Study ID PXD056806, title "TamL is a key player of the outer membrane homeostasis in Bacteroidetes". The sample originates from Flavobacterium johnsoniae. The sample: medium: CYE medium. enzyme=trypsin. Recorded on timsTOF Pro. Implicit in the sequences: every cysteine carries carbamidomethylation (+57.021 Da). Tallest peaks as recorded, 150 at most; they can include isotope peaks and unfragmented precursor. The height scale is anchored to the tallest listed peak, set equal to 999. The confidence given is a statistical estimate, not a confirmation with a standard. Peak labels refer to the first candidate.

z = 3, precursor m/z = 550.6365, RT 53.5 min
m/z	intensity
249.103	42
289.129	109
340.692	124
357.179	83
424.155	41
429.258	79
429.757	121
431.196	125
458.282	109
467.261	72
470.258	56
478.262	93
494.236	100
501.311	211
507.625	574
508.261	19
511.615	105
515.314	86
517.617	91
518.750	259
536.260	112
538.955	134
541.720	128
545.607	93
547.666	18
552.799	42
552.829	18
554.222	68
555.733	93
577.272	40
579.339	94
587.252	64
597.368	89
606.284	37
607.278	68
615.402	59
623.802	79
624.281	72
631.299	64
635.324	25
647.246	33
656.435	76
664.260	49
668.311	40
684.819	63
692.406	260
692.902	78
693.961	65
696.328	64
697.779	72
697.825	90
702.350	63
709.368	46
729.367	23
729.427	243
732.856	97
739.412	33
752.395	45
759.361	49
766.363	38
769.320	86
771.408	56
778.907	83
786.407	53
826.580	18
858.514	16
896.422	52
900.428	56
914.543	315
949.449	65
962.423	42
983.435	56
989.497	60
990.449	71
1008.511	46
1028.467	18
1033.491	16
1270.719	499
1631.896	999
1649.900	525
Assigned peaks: y4 501.311; y6 +DL 729.427; y7²⁺ +K 429.258; y8 +G 914.543; y11 +NEL 1270.719; y12²⁺ +L 692.406; y13³⁺ +H 507.625; b4 494.236; b9²⁺ 518.750; y5-NH3 597.368; b2-H2O 249.103; b11-NH3²⁺ 623.802; parent 1649.900; internal-LNE 357.179; internal-LNEL 470.258; y12²⁺ 13C 692.902
Best candidate: EHLNELGKDLNLVR
Assignment confidence: 0.99
Could also be: none in contention
Modified residues: none
Formula: C71H120N22O23
Monoisotopic mass: 1648.8897 Da
Matched intensity: 41%
Bonds covered: 9 of 13
Residues the ladder does not order: E5-L6, N11-R14